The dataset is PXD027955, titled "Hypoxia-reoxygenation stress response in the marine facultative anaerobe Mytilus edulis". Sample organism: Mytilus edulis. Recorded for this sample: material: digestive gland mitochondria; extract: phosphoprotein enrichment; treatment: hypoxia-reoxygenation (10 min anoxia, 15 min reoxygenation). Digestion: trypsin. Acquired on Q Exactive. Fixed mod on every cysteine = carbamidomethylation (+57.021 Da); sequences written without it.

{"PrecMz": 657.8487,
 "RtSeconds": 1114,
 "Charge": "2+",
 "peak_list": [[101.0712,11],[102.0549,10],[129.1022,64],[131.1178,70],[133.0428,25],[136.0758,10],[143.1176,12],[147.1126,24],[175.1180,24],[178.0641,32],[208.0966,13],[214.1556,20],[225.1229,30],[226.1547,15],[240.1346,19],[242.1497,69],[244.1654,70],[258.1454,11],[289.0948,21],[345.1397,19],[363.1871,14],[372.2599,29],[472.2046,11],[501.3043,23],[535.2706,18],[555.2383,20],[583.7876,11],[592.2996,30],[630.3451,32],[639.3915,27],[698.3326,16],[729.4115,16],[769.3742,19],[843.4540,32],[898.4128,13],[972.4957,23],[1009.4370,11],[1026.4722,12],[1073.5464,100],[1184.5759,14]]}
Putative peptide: IQTENVEEKPK (near certain, 99%)
Formula: C56H95N15O21
Share of listed intensity explained: 65%
Backbone bonds with an ion: 9 of 10
Species: Mytilus edulis
Residues the ladder does not order: I1-Q2
Fragment assignments:
imm(Q)	101.07
imm(E)	102.05
y1-H2O	129.10
y1	147.11
a2	214.16
b2-NH3	225.12
y2-H2O	226.15
internal-EK-H2O	240.13
b2	242.15
y2	244.17
internal-EK	258.15
internal-TEN	345.14
y3	372.26
internal-ENVE	472.20
y4	501.30
y10-H2O^2	592.30
y5	630.35
y6	729.41
y7	843.45
y8	972.50
y9	1073.55
y10-NH3	1184.58
Probable second peptide in the scan: CQQEAYTASEK, charge 2, m/z 657.79; its peaks: b2 289.09, y3 363.19, y5 535.27, y6 698.33, y7 769.37, y8 898.41, y9 1026.47